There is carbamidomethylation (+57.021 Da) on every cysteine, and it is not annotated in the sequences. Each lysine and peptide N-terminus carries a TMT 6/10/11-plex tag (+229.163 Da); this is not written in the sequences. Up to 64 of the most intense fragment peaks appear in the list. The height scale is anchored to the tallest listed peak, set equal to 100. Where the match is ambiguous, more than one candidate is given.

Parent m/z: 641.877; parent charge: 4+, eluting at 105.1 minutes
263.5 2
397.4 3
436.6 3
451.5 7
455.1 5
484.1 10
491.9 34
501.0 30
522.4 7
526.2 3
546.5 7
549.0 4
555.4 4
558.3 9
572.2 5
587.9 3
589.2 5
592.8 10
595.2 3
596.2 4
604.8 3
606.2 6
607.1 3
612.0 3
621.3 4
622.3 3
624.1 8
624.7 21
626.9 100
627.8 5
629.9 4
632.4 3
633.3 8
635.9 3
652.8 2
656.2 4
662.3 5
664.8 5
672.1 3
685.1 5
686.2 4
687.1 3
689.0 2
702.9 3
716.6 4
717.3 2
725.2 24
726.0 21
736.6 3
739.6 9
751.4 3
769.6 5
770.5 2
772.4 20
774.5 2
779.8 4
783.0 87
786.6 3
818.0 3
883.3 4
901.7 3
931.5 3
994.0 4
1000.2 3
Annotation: 725.2 -> y11++ | 484.1 -> y11+++ | 783.0 -> y12++ | 501.0 -> b7++ | 558.3 -> b8++ | 772.4 -> a5
Candidates, best first:
1. QTIIDTVDPYPVGKPPLPR [almost certain]
Matched intensity: 31%
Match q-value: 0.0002
From protein: Rap guanine nucleotide exchange factor 2 (Rapgef2, A0A0A6YWG7)
Location: 140-158
Organism: Mus musculus
Residues whose order the peaks leave open: Q1-V7, P9-R19

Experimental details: Sample species: Mus musculus. Digest: trypsin. Fragmentation technique: CID. Fragment m/z values are accurate only to about 0.5.